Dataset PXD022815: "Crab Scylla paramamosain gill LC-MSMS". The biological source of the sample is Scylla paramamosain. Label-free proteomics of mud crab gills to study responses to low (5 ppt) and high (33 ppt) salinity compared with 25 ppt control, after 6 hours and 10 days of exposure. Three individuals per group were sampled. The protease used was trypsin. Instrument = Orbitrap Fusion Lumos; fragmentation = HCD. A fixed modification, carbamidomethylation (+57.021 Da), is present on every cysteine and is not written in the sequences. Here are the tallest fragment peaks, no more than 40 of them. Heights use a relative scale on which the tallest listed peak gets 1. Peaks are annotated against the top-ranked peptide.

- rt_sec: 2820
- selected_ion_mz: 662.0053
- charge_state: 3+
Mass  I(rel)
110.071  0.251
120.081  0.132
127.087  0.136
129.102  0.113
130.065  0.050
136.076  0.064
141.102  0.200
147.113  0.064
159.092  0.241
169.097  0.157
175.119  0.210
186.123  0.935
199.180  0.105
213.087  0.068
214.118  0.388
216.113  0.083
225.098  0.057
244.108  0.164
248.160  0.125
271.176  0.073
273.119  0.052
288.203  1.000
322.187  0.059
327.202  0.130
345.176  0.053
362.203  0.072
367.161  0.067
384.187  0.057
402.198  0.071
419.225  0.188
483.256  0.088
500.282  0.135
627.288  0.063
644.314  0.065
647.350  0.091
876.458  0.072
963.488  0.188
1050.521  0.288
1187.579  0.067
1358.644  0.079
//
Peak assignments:
- 110.071: Imm-H
- 120.081: Imm-F
- 159.092: Imm-W
- 175.119: y1
- 186.123: a2
- 213.087: int PD
- 214.118: b2
- 216.113: int WG-28
- 225.098: int HS
- 244.108: int WG
- 271.176: y2-17
- 288.203: y2
- 327.202: b3
- 483.256: y4-17
- 500.282: y4
- 647.350: y5
- 876.458: y7
- 963.488: y8
- 1050.521: y9
- 1187.579: y10
- 1358.644: y12
Likeliest peptide: NVIIWGNHSSTQFPDLR (confidence 0.99)
PTMs: none
Elemental formula: C89H134N26O26
Monoisotopic mass: 1982.9963 Da
Share of listed intensity explained: 73%
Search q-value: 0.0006
Protein's organism: Scylla paramamosain
Observed mass: 1982.994 Da
Order not shown by the fragments: N1-V2, I4-W5, G6-N7, T11-Q12, P14-D15